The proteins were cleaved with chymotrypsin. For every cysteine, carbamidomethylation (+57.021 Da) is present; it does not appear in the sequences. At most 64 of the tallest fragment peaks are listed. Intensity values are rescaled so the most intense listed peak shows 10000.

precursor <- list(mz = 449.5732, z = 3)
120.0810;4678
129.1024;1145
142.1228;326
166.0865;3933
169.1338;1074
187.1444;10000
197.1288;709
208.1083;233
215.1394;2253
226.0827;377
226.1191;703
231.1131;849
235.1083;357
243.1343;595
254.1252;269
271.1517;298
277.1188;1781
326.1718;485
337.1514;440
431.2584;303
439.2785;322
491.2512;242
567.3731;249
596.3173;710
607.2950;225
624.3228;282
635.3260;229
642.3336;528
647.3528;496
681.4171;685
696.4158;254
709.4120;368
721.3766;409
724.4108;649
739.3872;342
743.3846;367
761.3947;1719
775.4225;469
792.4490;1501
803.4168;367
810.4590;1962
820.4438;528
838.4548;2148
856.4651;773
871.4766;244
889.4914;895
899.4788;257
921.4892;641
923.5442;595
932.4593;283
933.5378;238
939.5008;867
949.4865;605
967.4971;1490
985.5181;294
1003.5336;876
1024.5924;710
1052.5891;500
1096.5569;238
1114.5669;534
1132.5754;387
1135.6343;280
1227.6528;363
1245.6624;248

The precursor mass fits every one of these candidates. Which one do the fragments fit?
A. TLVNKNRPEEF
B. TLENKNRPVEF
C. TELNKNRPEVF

Candidate B: TLENKNRPVEF. Per candidate, the matched b and y ions number 6 for A, 11 for B and 8 for C.

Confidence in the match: near certain
Marked peaks:
120.0810	imm F
166.0865	y1
187.1444	a2
197.1288	b2-18
215.1394	b2
243.1343	int(LE)
271.1517	int(NR)
277.1188	y2-18
326.1718	b3-18
491.2512	y4
647.3528	y5
743.3846	y6-18
761.3947	y6
838.4548	b7-18
856.4651	b7
871.4766	y7-18
889.4914	y7
985.5181	y8-18
1003.5336	y8
1024.5924	a9
1052.5891	b9
1114.5669	y9-18
1132.5754	y9
1227.6528	y10-18
1245.6624	y10